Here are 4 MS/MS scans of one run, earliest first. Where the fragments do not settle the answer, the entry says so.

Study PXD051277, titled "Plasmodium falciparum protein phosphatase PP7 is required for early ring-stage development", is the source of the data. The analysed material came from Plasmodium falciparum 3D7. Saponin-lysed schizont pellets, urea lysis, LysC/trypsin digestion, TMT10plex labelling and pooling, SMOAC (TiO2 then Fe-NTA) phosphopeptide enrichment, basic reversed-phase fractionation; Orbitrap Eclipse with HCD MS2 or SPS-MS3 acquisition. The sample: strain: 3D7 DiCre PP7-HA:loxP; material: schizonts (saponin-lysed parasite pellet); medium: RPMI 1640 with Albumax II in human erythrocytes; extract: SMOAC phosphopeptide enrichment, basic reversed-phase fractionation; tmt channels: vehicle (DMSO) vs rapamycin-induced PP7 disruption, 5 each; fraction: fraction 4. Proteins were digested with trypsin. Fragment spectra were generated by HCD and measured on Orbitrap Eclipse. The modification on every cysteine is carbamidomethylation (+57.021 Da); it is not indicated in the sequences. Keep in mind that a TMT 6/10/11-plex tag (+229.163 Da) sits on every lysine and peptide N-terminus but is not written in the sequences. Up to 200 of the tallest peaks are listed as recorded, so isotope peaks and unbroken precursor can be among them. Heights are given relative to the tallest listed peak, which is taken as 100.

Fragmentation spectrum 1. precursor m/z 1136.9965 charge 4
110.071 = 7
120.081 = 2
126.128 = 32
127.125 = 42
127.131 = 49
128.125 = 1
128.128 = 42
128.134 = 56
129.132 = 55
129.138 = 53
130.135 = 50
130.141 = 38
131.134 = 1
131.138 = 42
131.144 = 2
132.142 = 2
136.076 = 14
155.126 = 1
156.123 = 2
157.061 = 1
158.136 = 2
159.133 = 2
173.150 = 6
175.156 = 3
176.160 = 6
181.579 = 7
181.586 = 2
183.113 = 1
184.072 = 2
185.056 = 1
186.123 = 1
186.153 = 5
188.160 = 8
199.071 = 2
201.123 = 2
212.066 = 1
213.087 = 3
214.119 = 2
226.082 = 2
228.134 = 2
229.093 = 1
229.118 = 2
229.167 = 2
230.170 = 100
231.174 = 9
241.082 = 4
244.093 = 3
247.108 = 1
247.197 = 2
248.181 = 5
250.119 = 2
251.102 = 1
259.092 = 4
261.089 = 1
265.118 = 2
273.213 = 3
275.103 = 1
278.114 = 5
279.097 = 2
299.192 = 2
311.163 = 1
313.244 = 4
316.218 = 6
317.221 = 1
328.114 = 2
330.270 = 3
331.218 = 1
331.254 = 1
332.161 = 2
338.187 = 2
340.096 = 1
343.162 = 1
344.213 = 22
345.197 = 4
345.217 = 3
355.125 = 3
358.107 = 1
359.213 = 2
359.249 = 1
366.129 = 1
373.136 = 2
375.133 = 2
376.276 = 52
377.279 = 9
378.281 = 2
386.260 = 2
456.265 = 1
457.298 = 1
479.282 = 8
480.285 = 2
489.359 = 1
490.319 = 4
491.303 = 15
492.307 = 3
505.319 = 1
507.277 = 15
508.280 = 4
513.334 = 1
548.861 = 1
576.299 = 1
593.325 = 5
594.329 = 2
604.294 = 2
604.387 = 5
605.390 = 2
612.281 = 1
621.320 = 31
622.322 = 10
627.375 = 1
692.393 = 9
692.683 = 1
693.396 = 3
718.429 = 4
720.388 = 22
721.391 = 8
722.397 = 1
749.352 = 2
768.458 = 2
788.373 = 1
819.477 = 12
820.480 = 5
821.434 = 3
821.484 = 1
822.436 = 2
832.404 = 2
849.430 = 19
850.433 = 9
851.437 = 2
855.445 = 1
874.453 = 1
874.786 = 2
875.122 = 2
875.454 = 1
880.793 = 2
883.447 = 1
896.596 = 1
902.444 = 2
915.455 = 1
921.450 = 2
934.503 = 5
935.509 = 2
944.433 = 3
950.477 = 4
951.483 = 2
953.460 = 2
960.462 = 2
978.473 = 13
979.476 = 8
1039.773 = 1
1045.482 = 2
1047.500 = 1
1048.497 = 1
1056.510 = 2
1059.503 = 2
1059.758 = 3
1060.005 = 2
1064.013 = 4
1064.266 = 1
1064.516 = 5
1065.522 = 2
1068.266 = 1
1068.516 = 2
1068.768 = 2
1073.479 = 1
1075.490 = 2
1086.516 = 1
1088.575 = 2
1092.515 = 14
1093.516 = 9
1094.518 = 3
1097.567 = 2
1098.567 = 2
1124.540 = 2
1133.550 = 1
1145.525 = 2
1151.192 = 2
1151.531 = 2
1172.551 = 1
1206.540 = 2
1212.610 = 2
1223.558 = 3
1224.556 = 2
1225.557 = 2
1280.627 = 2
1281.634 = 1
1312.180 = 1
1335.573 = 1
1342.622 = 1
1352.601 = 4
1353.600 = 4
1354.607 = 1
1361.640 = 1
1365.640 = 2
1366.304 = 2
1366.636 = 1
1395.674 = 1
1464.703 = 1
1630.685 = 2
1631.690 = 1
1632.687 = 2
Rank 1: NYNVEENMEYDSLNNFS[+79.9663]RKS[+79.9663]NS[+79.9663]NYDTNIDK
ID confidence: tentative
Alternatives: NYNVEENMEYDS[+79.9663]LNNFSRKS[+79.9663]NS[+79.9663]NYDTNIDK (speculative); NYNVEENMEYDS[+79.9663]LNNFS[+79.9663]RKSNS[+79.9663]NYDTNIDK (speculative); NYNVEENMEYDS[+79.9663]LNNFS[+79.9663]RKS[+79.9663]NSNYDTNIDK (speculative)
The peaks do not settle the modification site.
Peak assignments under the best match:
m/z 120.08: F immonium
m/z 126.13: reporter ion
m/z 127.13: reporter ion
m/z 127.13: reporter ion
m/z 128.13: reporter ion
m/z 128.13: reporter ion
m/z 128.13: reporter ion
m/z 129.13: reporter ion
m/z 129.14: reporter ion
m/z 130.14: reporter ion
m/z 130.14: reporter ion
m/z 131.13: reporter ion
m/z 131.14: reporter ion
m/z 131.14: reporter ion
m/z 132.14: reporter ion M+1
m/z 136.08: Y immonium
m/z 183.11: int. SL-H2O
m/z 186.12: int. NV-CO
m/z 201.12: int. SL
m/z 214.12: int. NV
m/z 226.08: int. EN-H2O
m/z 228.13: int. LN
m/z 229.09: int. NN
m/z 229.12: int. VE
m/z 230.17: whole tag
m/z 231.17: whole tag M+1
m/z 241.08: int. EE-H2O
m/z 244.09: int. EN
m/z 250.12: int. YN-CO
m/z 251.10: int. YD-CO
m/z 259.09: int. EE
m/z 261.09: int. ME
m/z 278.11: int. YN
m/z 279.10: int. YD
m/z 316.22: a1+
m/z 317.22: a1+ M+1
m/z 343.16: int. NVE
m/z 344.21: b1+
m/z 345.22: b1+ M+1
m/z 355.13: int. EEN-H2O
m/z 359.25: y1-NH3+
m/z 366.13: int. YDS
m/z 373.14: int. EEN
m/z 375.13: int. ENM
m/z 376.28: y1+
m/z 377.28: y1+ M+1
m/z 378.28: y1+ M+2
m/z 479.28: a2+
m/z 480.29: a2+ M+1
m/z 491.30: y2+
m/z 492.31: y2+ M+1
m/z 507.28: b2+
m/z 508.28: b2+ M+1
m/z 593.33: a3+
m/z 594.33: a3+ M+1
m/z 604.29: b3-NH3+
m/z 604.39: y3+
m/z 605.39: y3+ M+1
m/z 621.32: b3+
m/z 622.32: b3+ M+1
m/z 692.39: a4+
m/z 693.40: a4+ M+1
m/z 718.43: y4+
m/z 720.39: b4+
m/z 721.39: b4+ M+1
m/z 722.40: b4+ M+2
m/z 819.48: y5+
m/z 820.48: y5+ M+1
m/z 821.43: a5+
m/z 821.48: y5+ M+2
m/z 822.44: a5+ M+1
m/z 832.40: b5-NH3+
m/z 849.43: b5+
m/z 850.43: b5+ M+1
m/z 851.44: b5+ M+2
m/z 934.50: y6+
m/z 935.51: y6+ M+1
m/z 950.48: a6+
m/z 951.48: a6+ M+1
m/z 960.46: b6-H2O+
m/z 978.47: b6+
m/z 979.48: b6+ M+1
m/z 1064.52: a7+
m/z 1065.52: a7+ M+1
m/z 1075.49: b7-NH3+
m/z 1092.52: b7+
m/z 1093.52: b7+ M+1
m/z 1094.52: b7+ M+2
m/z 1097.57: y7+
m/z 1098.57: y7+ M+1
m/z 1206.54: b8-NH3+
m/z 1223.56: b8+
m/z 1224.56: b8+ M+1
m/z 1225.56: b8+ M+2
m/z 1280.63: y9-H3PO4+
m/z 1281.63: y9-H3PO4+ M+1
m/z 1335.57: b9-NH3+
m/z 1352.60: b9+
m/z 1353.60: b9+ M+1
m/z 1354.61: b9+ M+2
m/z 1365.64: y18-H3PO4++
m/z 1630.69: b11+
m/z 1631.69: b11+ M+1
m/z 1632.69: b11+ M+2

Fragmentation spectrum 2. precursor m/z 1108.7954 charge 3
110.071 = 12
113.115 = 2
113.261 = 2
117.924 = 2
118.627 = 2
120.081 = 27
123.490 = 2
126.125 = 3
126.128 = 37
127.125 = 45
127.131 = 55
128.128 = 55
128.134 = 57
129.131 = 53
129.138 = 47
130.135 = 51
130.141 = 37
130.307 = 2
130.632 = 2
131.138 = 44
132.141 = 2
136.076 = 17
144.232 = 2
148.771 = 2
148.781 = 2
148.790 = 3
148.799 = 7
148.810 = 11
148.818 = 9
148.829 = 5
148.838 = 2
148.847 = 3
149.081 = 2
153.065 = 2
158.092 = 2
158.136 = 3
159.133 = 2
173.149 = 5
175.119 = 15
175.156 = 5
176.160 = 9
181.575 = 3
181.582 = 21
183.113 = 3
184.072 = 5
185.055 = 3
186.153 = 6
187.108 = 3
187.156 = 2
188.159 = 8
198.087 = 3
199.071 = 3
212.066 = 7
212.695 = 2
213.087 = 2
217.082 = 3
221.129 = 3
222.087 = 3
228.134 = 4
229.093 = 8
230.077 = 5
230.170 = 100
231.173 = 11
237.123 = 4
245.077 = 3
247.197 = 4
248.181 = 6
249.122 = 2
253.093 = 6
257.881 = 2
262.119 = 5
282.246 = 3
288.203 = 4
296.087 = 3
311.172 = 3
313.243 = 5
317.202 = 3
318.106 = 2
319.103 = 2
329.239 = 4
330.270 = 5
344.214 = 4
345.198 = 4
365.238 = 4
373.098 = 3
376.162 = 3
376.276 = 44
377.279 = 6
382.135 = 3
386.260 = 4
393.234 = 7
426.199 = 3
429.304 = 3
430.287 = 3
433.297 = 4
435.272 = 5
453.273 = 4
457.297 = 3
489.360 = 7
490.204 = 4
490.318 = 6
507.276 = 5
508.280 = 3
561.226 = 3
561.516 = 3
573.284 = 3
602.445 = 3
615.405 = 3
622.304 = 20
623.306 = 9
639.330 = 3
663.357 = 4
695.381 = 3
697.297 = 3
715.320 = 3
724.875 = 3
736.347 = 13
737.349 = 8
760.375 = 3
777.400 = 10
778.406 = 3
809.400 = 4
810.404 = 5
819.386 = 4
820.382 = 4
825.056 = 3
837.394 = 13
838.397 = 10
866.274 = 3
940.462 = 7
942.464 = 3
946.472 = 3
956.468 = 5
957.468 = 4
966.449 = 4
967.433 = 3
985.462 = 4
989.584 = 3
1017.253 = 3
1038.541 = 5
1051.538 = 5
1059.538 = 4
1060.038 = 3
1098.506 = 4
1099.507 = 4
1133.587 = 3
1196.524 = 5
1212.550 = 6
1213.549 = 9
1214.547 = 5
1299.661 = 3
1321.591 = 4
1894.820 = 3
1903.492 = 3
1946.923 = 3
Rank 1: YNDNTFNNITY[+79.9663]DTSS[+79.9663]NEYNNNFIR via the M+2 peak
ID confidence: speculative
Alternatives: YNDNTFNNITY[+79.9663]DTS[+79.9663]SNEYNNNFIR via the M+2 peak (speculative); YNDNTFNNITYDTS[+79.9663]S[+79.9663]NEYNNNFIR via the M+2 peak (speculative); YNDNTFNNITYDT[+79.9663]SS[+79.9663]NEYNNNFIR via the M+2 peak (speculative)
The peaks do not settle the modification site.
Peak assignments under the best match:
m/z 120.08: F immonium
m/z 126.13: reporter ion
m/z 126.13: reporter ion
m/z 127.13: reporter ion
m/z 127.13: reporter ion
m/z 128.13: reporter ion
m/z 128.13: reporter ion
m/z 129.13: reporter ion
m/z 129.14: reporter ion
m/z 130.14: reporter ion
m/z 130.14: reporter ion
m/z 131.14: reporter ion
m/z 132.14: reporter ion M+1
m/z 136.08: Y immonium
m/z 158.09: y1-NH3+
m/z 175.12: y1+
m/z 230.17: whole tag
m/z 231.17: whole tag M+1
m/z 288.20: y2+
m/z 365.24: a1+
m/z 376.16: int. FNN
m/z 393.23: b1+
m/z 435.27: y3+
m/z 490.20: int. NNNF
m/z 507.28: b2+
m/z 508.28: b2+ M+1
m/z 622.30: b3+
m/z 623.31: b3+ M+1
m/z 663.36: y5+
m/z 736.35: b4+
m/z 737.35: b4+ M+1
m/z 760.38: y6-NH3+
m/z 777.40: y6+
m/z 778.41: y6+ M+1
m/z 809.40: a5+
m/z 810.40: a5+ M+1
m/z 819.39: b5-H2O+
m/z 837.39: b5+
m/z 838.40: b5+ M+1
m/z 940.46: y7+
m/z 966.45: b6-H2O+
m/z 967.43: b6-NH3+
m/z 1098.51: b7+
m/z 1099.51: b7+ M+1
m/z 1212.55: b8+
m/z 1213.55: b8+ M+1
m/z 1214.55: b8+ M+2

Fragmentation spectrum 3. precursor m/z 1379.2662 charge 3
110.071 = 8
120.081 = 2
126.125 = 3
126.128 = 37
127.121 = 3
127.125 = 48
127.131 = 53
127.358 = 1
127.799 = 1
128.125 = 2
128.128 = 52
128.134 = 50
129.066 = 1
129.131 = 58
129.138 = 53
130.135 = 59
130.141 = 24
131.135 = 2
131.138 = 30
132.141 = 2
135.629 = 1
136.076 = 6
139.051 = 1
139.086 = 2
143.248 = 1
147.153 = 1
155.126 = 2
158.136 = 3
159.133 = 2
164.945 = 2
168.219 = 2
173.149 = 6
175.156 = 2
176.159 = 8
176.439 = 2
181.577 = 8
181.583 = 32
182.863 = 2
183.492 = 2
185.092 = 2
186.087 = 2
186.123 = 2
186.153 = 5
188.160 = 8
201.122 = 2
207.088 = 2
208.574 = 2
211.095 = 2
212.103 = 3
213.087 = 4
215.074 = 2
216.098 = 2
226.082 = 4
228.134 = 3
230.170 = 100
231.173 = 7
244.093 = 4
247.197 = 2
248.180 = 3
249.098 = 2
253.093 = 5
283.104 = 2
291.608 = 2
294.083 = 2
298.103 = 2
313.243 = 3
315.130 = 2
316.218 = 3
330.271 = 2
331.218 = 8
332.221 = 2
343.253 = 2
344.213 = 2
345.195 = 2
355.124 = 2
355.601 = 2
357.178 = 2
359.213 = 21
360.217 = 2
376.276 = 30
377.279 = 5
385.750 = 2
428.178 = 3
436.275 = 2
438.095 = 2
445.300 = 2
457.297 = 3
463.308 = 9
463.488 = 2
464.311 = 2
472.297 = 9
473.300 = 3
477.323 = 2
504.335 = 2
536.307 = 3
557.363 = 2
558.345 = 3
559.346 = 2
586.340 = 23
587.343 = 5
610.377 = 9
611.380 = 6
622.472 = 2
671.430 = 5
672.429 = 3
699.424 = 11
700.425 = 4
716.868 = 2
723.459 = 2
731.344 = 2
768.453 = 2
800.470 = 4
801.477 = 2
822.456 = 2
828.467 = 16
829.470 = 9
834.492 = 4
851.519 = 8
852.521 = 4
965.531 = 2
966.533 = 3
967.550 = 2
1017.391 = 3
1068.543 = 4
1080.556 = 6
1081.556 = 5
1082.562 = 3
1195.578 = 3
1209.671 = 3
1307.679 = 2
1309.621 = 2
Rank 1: ELNLEHDNNVLDEYNS[+79.9663]RNS[+79.9663]S[+79.9663]DEIDQIFSK
ID confidence: speculative
Alternatives: ELNLEHDNNVLDEY[+79.9663]NSRNS[+79.9663]S[+79.9663]DEIDQIFSK (speculative); ELNLEHDNNVLDEY[+79.9663]NS[+79.9663]RNSS[+79.9663]DEIDQIFSK (speculative); ELNLEHDNNVLDEY[+79.9663]NS[+79.9663]RNS[+79.9663]SDEIDQIFSK (speculative)
The peaks do not settle the modification site.
Peak assignments under the best match:
m/z 110.07: H immonium
m/z 120.08: F immonium
m/z 126.13: reporter ion
m/z 126.13: reporter ion
m/z 127.12: reporter ion
m/z 127.13: reporter ion
m/z 127.13: reporter ion
m/z 128.13: reporter ion
m/z 128.13: reporter ion
m/z 128.13: reporter ion
m/z 129.13: reporter ion
m/z 129.14: reporter ion
m/z 130.14: reporter ion
m/z 130.14: reporter ion
m/z 131.14: reporter ion
m/z 131.14: reporter ion
m/z 132.14: reporter ion M+1
m/z 136.08: Y immonium
m/z 230.17: whole tag
m/z 231.17: whole tag M+1
m/z 331.22: a1+
m/z 332.22: a1+ M+1
m/z 357.18: int. NLE
m/z 359.21: b1+
m/z 360.22: b1+ M+1
m/z 376.28: y1+
m/z 377.28: y1+ M+1
m/z 445.30: y2-H2O+
m/z 463.31: y2+
m/z 464.31: y2+ M+1
m/z 472.30: b2+
m/z 473.30: b2+ M+1
m/z 558.35: a3+
m/z 559.35: a3+ M+1
m/z 586.34: b3+
m/z 587.34: b3+ M+1
m/z 610.38: y3+
m/z 611.38: y3+ M+1
m/z 671.43: a4+
m/z 672.43: a4+ M+1
m/z 699.42: b4+
m/z 700.43: b4+ M+1
m/z 723.46: y4+
m/z 800.47: a5+
m/z 801.48: a5+ M+1
m/z 828.47: b5+
m/z 829.47: b5+ M+1
m/z 834.49: y5-NH3+
m/z 851.52: y5+
m/z 852.52: y5+ M+1
m/z 965.53: b6+
m/z 966.53: b6+ M+1
m/z 1080.56: b7+
m/z 1081.56: b7+ M+1
m/z 1082.56: b7+ M+2

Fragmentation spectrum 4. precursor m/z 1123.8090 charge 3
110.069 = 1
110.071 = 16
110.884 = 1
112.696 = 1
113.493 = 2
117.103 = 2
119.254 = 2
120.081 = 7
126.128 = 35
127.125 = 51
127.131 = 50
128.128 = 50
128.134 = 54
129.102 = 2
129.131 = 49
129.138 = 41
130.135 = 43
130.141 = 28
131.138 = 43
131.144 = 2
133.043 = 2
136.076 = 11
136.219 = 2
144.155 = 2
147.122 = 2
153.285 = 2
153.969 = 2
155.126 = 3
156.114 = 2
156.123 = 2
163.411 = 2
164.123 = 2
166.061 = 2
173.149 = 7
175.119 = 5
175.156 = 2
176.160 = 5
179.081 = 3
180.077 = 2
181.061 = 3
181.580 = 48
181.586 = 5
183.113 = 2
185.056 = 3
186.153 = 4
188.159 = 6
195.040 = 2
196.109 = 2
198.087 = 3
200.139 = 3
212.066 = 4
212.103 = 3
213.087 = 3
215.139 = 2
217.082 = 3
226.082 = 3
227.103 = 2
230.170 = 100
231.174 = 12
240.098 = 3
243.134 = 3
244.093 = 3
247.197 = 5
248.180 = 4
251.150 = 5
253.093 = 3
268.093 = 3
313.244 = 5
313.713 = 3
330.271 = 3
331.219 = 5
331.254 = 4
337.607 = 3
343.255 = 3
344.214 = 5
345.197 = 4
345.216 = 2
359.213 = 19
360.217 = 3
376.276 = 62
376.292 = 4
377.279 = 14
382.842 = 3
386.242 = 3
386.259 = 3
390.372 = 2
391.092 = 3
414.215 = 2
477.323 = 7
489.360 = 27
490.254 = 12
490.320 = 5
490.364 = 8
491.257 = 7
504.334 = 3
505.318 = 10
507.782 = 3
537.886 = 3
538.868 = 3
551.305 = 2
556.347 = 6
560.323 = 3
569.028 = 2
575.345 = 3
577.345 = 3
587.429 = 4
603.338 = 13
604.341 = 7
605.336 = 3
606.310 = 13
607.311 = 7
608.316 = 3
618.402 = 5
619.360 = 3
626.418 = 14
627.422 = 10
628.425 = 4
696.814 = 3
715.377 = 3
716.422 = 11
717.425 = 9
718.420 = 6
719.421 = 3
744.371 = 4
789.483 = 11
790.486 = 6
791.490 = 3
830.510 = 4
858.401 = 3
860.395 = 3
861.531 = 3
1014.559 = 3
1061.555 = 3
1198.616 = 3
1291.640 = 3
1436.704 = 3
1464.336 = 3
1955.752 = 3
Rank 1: EMLLLS[+79.9663]DS[+79.9663]NS[+79.9663]SSTCDDENIYHLK
ID confidence: speculative
Alternatives: EMLLLS[+79.9663]DS[+79.9663]NSS[+79.9663]STCDDENIYHLK (speculative); EMLLLS[+79.9663]DS[+79.9663]NSSS[+79.9663]TCDDENIYHLK (speculative); EMLLLS[+79.9663]DSNS[+79.9663]S[+79.9663]STCDDENIYHLK (speculative)
The peaks do not settle the modification site.
Peak assignments under the best match:
m/z 110.07: H immonium
m/z 126.13: reporter ion
m/z 127.13: reporter ion
m/z 127.13: reporter ion
m/z 128.13: reporter ion
m/z 128.13: reporter ion
m/z 129.13: reporter ion
m/z 129.14: reporter ion
m/z 130.14: reporter ion
m/z 130.14: reporter ion
m/z 131.14: reporter ion
m/z 131.14: reporter ion
m/z 133.04: C(cam) immonium
m/z 136.08: Y immonium
m/z 230.17: whole tag
m/z 231.17: whole tag M+1
m/z 313.71: y3++
m/z 331.22: a1+
m/z 359.21: b1+
m/z 360.22: b1+ M+1
m/z 376.28: y1+
m/z 377.28: y1+ M+1
m/z 391.09: int. CDD
m/z 414.22: int. IYH
m/z 489.36: y2+
m/z 490.25: b2+
m/z 490.36: y2+ M+1
m/z 491.26: b2+ M+1
m/z 575.35: a3+
m/z 603.34: b3+
m/z 604.34: b3+ M+1
m/z 626.42: y3+
m/z 627.42: y3+ M+1
m/z 628.43: y3+ M+2
m/z 716.42: b4+
m/z 717.43: b4+ M+1
m/z 789.48: y4+
m/z 790.49: y4+ M+1
m/z 791.49: y4+ M+2